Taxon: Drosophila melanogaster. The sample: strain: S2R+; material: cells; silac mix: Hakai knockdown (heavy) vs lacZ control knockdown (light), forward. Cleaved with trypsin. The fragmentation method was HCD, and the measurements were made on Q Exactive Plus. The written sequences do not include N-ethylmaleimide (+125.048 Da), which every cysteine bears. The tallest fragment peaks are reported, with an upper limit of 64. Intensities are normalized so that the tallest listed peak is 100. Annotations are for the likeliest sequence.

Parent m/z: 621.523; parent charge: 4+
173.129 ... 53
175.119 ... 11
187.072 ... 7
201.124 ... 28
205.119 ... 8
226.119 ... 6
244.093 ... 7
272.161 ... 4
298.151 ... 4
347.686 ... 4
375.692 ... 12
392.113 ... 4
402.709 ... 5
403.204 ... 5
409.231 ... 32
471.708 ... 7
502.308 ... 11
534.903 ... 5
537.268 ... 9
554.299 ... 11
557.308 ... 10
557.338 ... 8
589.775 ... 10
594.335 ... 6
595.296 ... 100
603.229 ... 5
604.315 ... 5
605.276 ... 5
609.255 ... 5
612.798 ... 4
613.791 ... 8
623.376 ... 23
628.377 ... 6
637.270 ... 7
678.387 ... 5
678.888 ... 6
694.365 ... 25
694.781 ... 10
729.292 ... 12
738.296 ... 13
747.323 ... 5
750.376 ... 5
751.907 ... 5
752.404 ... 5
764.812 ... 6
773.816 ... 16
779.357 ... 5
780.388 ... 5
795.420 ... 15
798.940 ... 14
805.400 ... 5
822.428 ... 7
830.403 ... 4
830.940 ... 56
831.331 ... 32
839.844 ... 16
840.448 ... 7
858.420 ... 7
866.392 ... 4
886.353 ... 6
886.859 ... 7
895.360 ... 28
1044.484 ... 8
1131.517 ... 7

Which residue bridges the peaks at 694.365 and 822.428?
The two peaks differ by 128.063; this matches glutamine (Q), residue mass 128.059.

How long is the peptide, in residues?
Number of residues: 22.

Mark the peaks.
175.12: y1 +R
409.23: y3 +PH
205.12: y3 2+
595.30: y5 +GE
298.15: y5 2+
694.37: y6 +V
347.69: y6 2+
822.43: y7 +Q
747.32: y20 3+
603.23: b5
637.27: b11 2+
694.78: b12 2+ +D
738.30: b13 2+ +S
773.82: b14 2+ +A
831.33: b15 2+ +D
895.36: b16 2+ +Q
805.40: y7-NH3
402.71: y7-H2O 2+
403.20: y7-NH3 2+
226.12: b2-H2O
729.29: b13-H2O 2+
764.81: b14-H2O 2+
886.35: b16-H2O 2+
187.07: int AD
244.09: int DQ
886.86: b16-H2O 2+ iso1

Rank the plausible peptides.
DKDEDGRAEQEDSADQVGEPHR (prob. 99%)

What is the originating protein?
Prolyl 3-hydroxylase sudestada1 (sud1, Q9I7H9), residues 15 to 36.

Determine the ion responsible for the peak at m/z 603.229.
The ion at m/z 603.229 is b5, corresponding to the first 5 residues (DKDED), charge 1+.

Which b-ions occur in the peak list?
b5, b11, b12, b13, b14, b15 and b16.